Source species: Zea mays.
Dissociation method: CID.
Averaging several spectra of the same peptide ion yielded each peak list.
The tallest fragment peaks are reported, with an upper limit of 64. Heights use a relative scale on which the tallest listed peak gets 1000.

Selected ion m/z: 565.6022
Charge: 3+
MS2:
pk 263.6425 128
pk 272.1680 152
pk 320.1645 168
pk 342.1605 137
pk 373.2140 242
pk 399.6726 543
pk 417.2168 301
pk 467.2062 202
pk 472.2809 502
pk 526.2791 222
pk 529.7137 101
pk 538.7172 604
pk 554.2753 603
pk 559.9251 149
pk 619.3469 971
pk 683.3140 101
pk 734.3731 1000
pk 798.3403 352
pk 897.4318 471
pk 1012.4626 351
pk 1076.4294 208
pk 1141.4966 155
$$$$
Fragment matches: 272.1680 [y2]; 373.2140 [y3]; 472.2809 [y4]; 619.3469 [y5]; 734.3731 [y6]; 897.4318 [y7]; 1012.4626 [y8]; 1141.4966 [y9]; 320.1645 [b2]; 417.2168 [b3]; 554.2753 [b4]; 683.3140 [b5]; 342.1605 [b5++]; 798.3403 [b6]; 399.6726 [b6++]; 1076.4294 [b8]; 538.7172 [b8++]; 529.7137 [b8-H2O++]; 526.2791 [a4]
Rank 1: RYPHEDYDFVTPR
Certainty: 0.99
Mods: none
Calculated mass: 1693.7849 Da
Intensity explained: 94%
Stretches of unproven order: R1-Y2, P12-R13